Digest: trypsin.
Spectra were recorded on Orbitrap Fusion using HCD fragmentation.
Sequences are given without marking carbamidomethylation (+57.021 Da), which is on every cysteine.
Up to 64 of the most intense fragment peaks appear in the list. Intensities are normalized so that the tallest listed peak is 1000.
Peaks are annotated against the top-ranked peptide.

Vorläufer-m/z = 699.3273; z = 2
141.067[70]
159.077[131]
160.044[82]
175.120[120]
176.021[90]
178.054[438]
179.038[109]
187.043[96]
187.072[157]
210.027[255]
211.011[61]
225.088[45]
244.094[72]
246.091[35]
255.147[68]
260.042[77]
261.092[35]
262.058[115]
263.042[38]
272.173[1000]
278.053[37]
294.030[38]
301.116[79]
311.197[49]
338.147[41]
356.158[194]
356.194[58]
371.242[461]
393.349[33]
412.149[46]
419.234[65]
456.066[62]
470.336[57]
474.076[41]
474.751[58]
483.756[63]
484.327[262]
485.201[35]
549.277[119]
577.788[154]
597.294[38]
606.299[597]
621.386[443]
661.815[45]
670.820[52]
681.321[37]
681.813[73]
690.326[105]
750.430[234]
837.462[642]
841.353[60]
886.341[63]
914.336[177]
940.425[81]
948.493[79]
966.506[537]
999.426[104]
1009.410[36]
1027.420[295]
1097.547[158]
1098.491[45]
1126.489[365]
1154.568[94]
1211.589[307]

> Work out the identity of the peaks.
{"y1+ +R": 175.120, "y2+ +P": 272.173, "y3+ +V": 371.242, "y4+ +L": 484.327, "y5+ +H": 621.386, "y6+ +E": 750.430, "y7+ +S": 837.462, "y7++": 419.234, "y8+ +E": 966.506, "y8++": 483.756, "y9+ +M": 1097.547, "y9++": 549.277, "y10+ +G": 1154.568, "y10++": 577.788, "y11+ +G": 1211.589, "y11++": 606.299, "y12++ +E": 670.820, "b2+ +GE": 187.072, "b3+ +G": 244.094, "b4+ +G": 301.116, "b9+": 914.336, "b10+ +L": 1027.420, "b11+ +V": 1126.489, "y2-NH3+": 255.147, "y8-H2O+": 948.493, "y8-H2O++": 474.751, "y11-H2O++": 597.294, "y12-H2O++": 661.815, "b10-H2O+": 1009.410, "a2+": 159.077, "a9+": 886.341, "a10+": 999.426, "a11+": 1098.491, "precursor-H2O++": 690.326, "GGM internal": 246.091, "ME internal": 261.092}

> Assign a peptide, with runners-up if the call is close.
GEGGMESEHLVPR
Match probability: 99%

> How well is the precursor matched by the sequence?
-0.3 ppm, based on a calculated m/z of 699.3275.

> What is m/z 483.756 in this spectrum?
m/z 483.756 represents y8++, namely the last 8 residues (ESEHLVPR), charge 2+.

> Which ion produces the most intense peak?
m/z 272.173 is assigned as y2+, that is, the last 2 residues (PR), charge 1+.